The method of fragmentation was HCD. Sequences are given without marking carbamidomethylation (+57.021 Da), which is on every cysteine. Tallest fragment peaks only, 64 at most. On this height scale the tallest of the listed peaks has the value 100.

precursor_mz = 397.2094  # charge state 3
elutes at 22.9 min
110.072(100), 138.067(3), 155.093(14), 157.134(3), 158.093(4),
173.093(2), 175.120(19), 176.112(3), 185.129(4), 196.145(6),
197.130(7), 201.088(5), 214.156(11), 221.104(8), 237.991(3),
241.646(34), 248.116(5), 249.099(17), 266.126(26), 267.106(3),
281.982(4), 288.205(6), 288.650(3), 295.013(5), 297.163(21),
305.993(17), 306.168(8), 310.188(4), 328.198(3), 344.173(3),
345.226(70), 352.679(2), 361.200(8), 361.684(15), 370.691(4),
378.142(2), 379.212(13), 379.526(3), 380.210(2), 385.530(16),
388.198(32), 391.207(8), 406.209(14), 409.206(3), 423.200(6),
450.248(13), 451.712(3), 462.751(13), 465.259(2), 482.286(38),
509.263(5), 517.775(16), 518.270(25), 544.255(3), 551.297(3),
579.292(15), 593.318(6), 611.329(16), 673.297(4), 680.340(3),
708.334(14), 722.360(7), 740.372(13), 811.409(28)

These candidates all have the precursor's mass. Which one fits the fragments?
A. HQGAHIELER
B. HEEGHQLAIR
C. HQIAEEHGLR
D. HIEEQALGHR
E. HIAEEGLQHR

C, i.e. HQIAEEHGLR. b and y ions that find a matching peak: 3 for A, 4 for B, 19 for C, 4 for D and 1 for E.

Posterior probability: 99%
What each peak is:
m/z 175.120: y1
m/z 288.205: y2
m/z 345.226: y3
m/z 482.286: y4
m/z 241.646: y4++
m/z 611.329: y5
m/z 306.168: y5++
m/z 740.372: y6
m/z 370.691: y6++
m/z 811.409: y7
m/z 406.209: y7++
m/z 462.751: y8++
m/z 266.126: b2
m/z 379.212: b3
m/z 450.248: b4
m/z 579.292: b5
m/z 708.334: b6
m/z 423.200: b7++
m/z 451.712: b8++
m/z 158.093: y1-NH3
m/z 328.198: y3-NH3
m/z 465.259: y4-NH3
m/z 593.318: y5-H2O
m/z 297.163: y5-H2O++
m/z 722.360: y6-H2O
m/z 361.684: y6-H2O++
m/z 517.775: y9-H2O++
m/z 518.270: y9-NH3++
m/z 248.116: b2-H2O
m/z 249.099: b2-NH3
m/z 361.200: b3-H2O
m/z 551.297: a5
m/z 680.340: a6
m/z 391.207: prec-H2O+++
m/z 157.134: int(IA-CO)
m/z 173.093: int(AE-CO)
m/z 185.129: int(IA)
m/z 201.088: int(AE)
m/z 110.072: imm. H